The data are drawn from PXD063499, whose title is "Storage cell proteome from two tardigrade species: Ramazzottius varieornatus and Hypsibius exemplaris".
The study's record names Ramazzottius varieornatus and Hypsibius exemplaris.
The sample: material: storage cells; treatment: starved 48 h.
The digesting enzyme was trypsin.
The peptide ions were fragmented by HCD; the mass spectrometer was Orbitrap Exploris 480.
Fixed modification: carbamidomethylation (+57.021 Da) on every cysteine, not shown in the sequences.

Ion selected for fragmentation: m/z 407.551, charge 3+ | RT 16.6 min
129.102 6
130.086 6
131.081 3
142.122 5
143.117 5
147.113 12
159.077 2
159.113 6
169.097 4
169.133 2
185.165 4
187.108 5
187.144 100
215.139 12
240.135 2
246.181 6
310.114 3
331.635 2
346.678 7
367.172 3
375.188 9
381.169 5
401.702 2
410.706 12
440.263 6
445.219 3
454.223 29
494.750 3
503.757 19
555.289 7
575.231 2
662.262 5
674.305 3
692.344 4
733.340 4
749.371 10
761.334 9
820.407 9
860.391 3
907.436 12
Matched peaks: 129.102 (y1-18), 130.086 (y1-17), 131.081 (int SA-28), 147.113 (y1), 159.077 (int SA), 159.113 (int VS-28), 169.097 (int VS-18), 187.108 (int VS), 187.144 (a2), 215.139 (b2), 246.181 (y2), 310.114 (int GHD), 346.678 (y6^2), 375.188 (y7^2), 401.702 (y8-18^2), 410.706 (y8^2), 440.263 (y4), 445.219 (y9-18^2), 454.223 (y9^2), 494.750 (y10-18^2), 503.757 (y10^2), 555.289 (y5), 692.344 (y6), 749.371 (y7), 820.407 (y8), 907.436 (y9)
Hits:
- TIVSAGHDGHVK (99%)
Modifications: none
Calculated mass: 1219.6309 Da
Bond coverage: 9 of 11
Residues whose order the peaks leave open: T1-I2, G9-H10